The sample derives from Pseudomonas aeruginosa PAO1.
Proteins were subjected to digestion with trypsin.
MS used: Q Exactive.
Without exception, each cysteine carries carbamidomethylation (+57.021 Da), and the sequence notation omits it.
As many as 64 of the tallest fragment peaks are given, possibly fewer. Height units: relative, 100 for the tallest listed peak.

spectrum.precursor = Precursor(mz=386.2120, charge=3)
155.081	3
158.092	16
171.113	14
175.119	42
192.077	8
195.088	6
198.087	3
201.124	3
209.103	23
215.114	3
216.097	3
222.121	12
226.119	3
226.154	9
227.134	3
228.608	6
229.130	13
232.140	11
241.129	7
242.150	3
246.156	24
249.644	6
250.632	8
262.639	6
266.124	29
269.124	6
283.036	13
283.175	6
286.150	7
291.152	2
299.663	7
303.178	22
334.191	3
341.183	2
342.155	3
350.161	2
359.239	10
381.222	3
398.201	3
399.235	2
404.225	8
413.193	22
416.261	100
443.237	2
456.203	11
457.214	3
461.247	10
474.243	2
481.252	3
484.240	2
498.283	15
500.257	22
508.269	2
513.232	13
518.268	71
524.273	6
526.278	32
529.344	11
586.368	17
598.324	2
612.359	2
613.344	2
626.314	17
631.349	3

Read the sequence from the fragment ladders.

The uncharged mass of the precursor at m/z 386.2120 (3+) is 1155.614 Da.

y ions read from the C-terminal end; the starting point is water plus a proton (19.018):
y1 175.119: +156.101 = R
y2 232.140: +57.021 = G
y3 303.178: +71.038 = A
y4 404.225: +101.047 = T
y5 461.247: +57.022 = G
y6 518.268: +57.021 = G
y7 631.349: +113.081 = L/I
From the last y ion to the intact peptide (MH+): 525.27 = a gap, not read here

b-ion ladder, read starting at the N-terminus, from a single proton (1.007):
b2 209.103: +208.096 = a gap that could be A + H
b3 266.124: +57.021 = G
b4 413.193: +147.069 = F
b5 526.278: +113.085 = L/I

Partial sequence: <gap 208.096>GFLLGGTAGR. Leu and Ile weigh the same, so both are written L.

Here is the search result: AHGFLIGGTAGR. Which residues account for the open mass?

The gap of 208.096 is AH, calculated 208.096.
Peptide mass: 1155.615 Da (calculated).

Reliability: almost certain
Fragment matches: {"175.119": "y_1", "232.140": "y_2", "303.178": "y_3", "404.225": "y_4", "461.247": "y_5", "518.268": "y_6", "631.349": "y_7", "209.103": "b_2", "266.124": "b_3", "413.193": "b_4", "526.278": "b_5", "158.092": "y_1-NH3", "215.114": "y_2-NH3", "286.150": "y_3-NH3", "443.237": "y_5-H2O", "222.121": "y_5-H2O²⁺", "500.257": "y_6-H2O", "250.632": "y_6-H2O²⁺", "613.344": "y_7-H2O", "508.269": "b_5-H2O", "498.283": "a_5", "171.113": "internal IG", "195.088": "internal HG", "198.087": "internal GGT-H2O", "216.097": "internal GGT", "342.155": "internal HGF"}